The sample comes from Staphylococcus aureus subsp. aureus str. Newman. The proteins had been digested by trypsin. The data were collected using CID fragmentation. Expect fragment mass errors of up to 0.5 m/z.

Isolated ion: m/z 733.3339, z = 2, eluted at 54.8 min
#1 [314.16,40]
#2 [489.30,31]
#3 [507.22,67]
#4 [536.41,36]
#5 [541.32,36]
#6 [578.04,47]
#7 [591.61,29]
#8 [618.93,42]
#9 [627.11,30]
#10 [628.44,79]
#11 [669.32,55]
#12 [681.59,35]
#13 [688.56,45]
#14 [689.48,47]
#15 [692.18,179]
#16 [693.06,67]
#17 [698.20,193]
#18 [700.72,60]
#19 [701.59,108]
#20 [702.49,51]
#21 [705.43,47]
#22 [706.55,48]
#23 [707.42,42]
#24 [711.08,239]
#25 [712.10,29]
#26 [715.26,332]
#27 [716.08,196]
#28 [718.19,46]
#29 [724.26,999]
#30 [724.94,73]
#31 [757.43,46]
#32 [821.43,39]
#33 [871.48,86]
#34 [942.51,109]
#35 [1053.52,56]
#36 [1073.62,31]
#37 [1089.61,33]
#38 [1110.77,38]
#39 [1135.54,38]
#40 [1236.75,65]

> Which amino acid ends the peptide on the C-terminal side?
Arginine, written R.

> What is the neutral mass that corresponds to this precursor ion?
Subtract 1.00728 from the m/z and multiply the result by 2: 1464.653 Da.

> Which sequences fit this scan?
QTFM(ox)ANESNIER(+10) 0.99

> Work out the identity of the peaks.
* 724.26 = parent-H2O^2+
* 692.18 = b6-NH3
* 942.51 = y8
* 871.48 = y7
* 628.44 = y5
* 693.06 = b6-NH3 iso1
* 507.22 = b4-NH3
* 1236.75 = y10
* 669.32 = y11^2+
* 757.43 = y6
* 618.93 = y10^2+
* 314.16 = y2
* 821.43 = b7-NH3
* 1135.54 = b10-NH3
* 541.32 = y4
* 1089.61 = y9

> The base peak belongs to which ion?
m/z 724.26 corresponds to parent-H2O^2+, i.e. the whole peptide after loss of water.

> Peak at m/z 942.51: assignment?
Peak m/z 942.51 -> y8: the last 8 residues (ANESNIER), charge 1+.

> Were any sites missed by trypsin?
None present.

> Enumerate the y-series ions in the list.
y2, y4, y5, y6, y7, y8, y9, y10 and y11.